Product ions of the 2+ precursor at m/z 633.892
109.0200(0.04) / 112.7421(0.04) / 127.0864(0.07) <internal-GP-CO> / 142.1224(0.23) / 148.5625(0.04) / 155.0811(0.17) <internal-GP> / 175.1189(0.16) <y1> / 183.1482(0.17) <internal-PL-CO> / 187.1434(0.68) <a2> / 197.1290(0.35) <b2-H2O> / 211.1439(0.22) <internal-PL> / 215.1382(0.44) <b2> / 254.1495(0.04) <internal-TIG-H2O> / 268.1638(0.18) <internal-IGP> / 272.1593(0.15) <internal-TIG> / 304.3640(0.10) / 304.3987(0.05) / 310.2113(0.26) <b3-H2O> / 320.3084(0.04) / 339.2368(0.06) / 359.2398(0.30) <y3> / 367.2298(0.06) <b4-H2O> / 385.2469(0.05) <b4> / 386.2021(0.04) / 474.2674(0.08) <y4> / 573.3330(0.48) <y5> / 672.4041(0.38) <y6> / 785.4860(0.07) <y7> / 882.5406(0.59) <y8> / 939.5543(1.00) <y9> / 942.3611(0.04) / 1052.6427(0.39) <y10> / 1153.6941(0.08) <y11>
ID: ITIGPLVVDALR (confidence 0.99)
PTMs: none
Chemical formula: C58H103N15O16
Matched intensity: 90%
Cleavages seen: 10 of 11
Precursor neutral mass: 1265.769 Da

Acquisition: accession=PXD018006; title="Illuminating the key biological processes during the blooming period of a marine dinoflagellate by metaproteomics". In terms of species, the sample is from Prorocentrum donghaiense. Proteins were digested with trypsin. Instrument: Q Exactive HF, HCD.